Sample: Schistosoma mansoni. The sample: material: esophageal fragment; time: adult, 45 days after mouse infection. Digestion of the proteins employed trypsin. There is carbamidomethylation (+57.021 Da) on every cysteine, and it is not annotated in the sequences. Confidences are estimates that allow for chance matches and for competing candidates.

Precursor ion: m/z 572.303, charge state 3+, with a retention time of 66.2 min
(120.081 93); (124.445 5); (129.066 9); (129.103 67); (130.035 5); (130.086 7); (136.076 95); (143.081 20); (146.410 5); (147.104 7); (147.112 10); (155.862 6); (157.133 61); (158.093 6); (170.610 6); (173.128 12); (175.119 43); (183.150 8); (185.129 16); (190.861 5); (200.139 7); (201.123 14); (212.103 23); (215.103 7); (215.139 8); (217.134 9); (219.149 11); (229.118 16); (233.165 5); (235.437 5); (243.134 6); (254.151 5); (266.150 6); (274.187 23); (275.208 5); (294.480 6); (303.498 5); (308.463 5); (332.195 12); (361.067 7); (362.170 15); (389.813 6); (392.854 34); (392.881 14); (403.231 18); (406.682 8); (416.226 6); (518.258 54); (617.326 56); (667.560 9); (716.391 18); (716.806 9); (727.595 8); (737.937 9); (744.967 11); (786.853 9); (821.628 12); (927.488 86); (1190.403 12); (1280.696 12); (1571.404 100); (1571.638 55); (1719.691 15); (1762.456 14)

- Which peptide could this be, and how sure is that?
  AIFVDLEPNVVDEVR, probability 99%

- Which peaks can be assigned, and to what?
    175.119 y1
  274.187 y2
  403.231 y3
  518.258 y4
  617.326 y5
  716.391 y6
  927.488 y8
  185.129 b2
  332.195 b3
  158.093 y1-NH3
  157.133 a2
  362.170 internal FVD
  120.081 imm F